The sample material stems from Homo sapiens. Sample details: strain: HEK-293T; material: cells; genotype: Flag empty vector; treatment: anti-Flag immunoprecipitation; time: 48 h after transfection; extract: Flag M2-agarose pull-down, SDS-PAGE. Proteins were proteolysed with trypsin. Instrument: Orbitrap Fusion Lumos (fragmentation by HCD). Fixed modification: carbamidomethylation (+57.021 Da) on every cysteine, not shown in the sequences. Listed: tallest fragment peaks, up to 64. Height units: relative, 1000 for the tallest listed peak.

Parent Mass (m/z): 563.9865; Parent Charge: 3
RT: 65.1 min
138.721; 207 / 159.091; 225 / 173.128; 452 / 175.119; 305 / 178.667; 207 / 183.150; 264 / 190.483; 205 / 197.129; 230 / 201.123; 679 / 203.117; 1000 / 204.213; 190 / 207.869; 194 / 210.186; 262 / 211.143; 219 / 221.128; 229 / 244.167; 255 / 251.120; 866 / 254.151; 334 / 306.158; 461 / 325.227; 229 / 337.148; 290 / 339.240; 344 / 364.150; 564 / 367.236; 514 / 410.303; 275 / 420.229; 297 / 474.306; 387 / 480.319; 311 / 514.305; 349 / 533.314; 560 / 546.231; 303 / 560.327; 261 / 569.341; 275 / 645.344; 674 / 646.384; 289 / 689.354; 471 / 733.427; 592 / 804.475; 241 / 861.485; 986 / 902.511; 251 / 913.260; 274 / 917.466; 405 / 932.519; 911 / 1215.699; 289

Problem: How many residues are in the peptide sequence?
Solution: Its length is 17 residues.

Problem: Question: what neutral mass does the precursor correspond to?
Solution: In daltons, 1688.938, from (m/z − 1.00728) × 3.

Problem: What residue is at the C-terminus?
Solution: K (lysine).

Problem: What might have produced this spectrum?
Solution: FMPVGLIAGASLLMAAK
Probability: 99%
Other contenders: none close

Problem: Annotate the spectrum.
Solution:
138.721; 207 unknown / 159.091; 225 unknown / 173.128; 452 unknown / 175.119; 305 unknown / 178.667; 207 unknown / 183.150; 264 unknown / 190.483; 205 unknown / 197.129; 230 unknown / 201.123; 679 y2-NH3 / 203.117; 1000 unknown / 204.213; 190 unknown / 207.869; 194 unknown / 210.186; 262 unknown / 211.143; 219 unknown / 221.128; 229 unknown / 244.167; 255 unknown / 251.120; 866 a2 / 254.151; 334 internal-PVG / 306.158; 461 unknown / 325.227; 229 unknown / 337.148; 290 unknown / 339.240; 344 unknown / 364.150; 564 unknown / 367.236; 514 internal-PVGL / 410.303; 275 unknown / 420.229; 297 y4 / 474.306; 387 unknown / 480.319; 311 internal-PVGLI / 514.305; 349 y11-H2O++ / 533.314; 560 y5 / 546.231; 303 unknown / 560.327; 261 unknown / 569.341; 275 unknown / 645.344; 674 b6 / 646.384; 289 y6 / 689.354; 471 unknown / 733.427; 592 y7 / 804.475; 241 y8 / 861.485; 986 y9 / 902.511; 251 unknown / 913.260; 274 unknown / 917.466; 405 unknown / 932.519; 911 y10 / 1215.699; 289 y13

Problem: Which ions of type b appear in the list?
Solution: b6.

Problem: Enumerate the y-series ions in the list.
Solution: y4, y5, y6, y7, y8, y9, y10 and y13.

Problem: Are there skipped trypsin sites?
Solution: Zero.